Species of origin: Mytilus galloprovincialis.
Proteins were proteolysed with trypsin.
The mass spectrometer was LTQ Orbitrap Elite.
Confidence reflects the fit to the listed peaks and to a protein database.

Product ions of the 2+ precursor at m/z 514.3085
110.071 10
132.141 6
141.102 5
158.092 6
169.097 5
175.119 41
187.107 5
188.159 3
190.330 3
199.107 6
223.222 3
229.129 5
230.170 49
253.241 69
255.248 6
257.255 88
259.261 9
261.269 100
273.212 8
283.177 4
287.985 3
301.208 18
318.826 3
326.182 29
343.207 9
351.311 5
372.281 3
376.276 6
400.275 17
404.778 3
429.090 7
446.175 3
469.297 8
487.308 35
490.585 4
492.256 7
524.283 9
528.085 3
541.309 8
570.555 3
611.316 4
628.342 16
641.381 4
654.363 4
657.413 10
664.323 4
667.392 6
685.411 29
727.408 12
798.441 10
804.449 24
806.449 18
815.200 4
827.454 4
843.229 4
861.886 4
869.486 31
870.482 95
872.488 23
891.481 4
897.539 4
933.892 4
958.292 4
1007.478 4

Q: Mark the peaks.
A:
y1-NH3: 158.092
y1: 175.119
y2-NH3: 229.129
tag ion: 230.170
a1: 273.212
b1: 301.208
y3-NH3: 326.182
y3: 343.207
a2: 372.281
b2: 400.275
b3-H2O: 469.297
b3: 487.308
y5-NH3: 524.283
y5: 541.309
y6-NH3: 611.316
y6: 628.342
a5: 657.413
b5-H2O: 667.392
b5: 685.411
y7: 727.408

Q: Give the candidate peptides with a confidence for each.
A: [TMT6plex]-AVSPTPAR - confident

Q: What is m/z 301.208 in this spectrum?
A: The ion b1 accounts for m/z 301.208: the first residue (A), charge 1+.